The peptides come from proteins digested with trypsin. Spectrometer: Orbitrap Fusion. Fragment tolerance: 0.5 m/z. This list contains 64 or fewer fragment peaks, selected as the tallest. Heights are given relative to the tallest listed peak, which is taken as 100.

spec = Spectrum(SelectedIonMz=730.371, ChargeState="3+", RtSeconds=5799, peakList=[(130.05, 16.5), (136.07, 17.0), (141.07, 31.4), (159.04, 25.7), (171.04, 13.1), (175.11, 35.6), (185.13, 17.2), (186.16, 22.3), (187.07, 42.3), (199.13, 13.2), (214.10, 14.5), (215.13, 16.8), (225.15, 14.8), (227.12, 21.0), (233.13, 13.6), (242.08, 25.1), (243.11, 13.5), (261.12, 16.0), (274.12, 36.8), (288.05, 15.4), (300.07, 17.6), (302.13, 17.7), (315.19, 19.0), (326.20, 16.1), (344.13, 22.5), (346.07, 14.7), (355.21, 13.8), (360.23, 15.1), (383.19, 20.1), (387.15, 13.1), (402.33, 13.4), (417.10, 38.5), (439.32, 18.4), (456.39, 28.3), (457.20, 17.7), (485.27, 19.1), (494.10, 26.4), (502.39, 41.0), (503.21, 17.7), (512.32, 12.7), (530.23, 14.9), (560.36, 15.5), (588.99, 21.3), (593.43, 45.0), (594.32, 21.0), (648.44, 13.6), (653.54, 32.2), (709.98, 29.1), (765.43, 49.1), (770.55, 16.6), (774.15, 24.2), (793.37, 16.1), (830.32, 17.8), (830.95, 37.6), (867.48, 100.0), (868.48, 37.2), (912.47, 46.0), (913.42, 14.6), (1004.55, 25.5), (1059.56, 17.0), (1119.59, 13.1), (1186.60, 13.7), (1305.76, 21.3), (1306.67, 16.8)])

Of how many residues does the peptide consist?
Length: 19 residues.

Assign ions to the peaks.
175.11 y1+; 288.05 y2+; 456.39 y4+; 770.55 y7+; 867.48 y8+; 1004.55 y9+; 1119.59 y10+; 560.36 y10++; 1305.76 y11+; 653.54 y11++; 709.98 y12++; 774.15 y13++; 830.95 y14++; 1059.56 y18++; 187.07 b2+; 302.13 b3+; 417.10 b4+; 530.23 b5+; 593.43 b10++; 274.12 a3+; 159.04 immonium W; 868.48 y8+ iso1; 1306.67 y11+ iso1

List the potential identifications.
ADDDLLQLWDHPVNTPALR
Confidence in the match: very high